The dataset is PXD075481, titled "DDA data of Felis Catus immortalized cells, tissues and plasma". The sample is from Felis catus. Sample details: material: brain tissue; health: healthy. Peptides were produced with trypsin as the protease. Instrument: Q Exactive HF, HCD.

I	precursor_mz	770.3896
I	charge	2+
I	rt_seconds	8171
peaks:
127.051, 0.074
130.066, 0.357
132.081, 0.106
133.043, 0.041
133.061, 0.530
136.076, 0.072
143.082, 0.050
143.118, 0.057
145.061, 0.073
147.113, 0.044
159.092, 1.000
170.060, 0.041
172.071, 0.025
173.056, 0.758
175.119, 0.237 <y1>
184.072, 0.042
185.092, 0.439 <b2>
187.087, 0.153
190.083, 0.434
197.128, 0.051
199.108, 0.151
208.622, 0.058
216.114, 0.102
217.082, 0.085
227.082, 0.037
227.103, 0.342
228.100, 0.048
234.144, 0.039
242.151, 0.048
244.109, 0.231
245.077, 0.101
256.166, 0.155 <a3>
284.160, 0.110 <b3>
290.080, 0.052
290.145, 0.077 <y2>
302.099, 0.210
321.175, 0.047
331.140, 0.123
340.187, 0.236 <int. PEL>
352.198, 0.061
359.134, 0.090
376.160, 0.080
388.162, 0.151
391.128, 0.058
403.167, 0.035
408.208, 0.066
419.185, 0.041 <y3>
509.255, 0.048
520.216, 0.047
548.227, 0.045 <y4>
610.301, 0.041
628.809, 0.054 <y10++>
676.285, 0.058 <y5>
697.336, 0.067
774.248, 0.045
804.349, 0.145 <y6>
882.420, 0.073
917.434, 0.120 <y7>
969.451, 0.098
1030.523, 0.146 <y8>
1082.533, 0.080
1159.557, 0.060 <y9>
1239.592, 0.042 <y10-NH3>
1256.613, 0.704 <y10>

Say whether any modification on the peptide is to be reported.
Yes, it has acetylation on the N-terminus.

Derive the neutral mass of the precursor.
By the relation M = (m/z − 1.00728) × 2, M is 1538.765 Da.

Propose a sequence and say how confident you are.
[Acetyl]-AAVPELLQQEEDR
Probability: 0.99
Alternatives: none

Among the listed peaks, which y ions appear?
y1, y2, y3, y4, y5, y6, y7, y8, y9 and y10.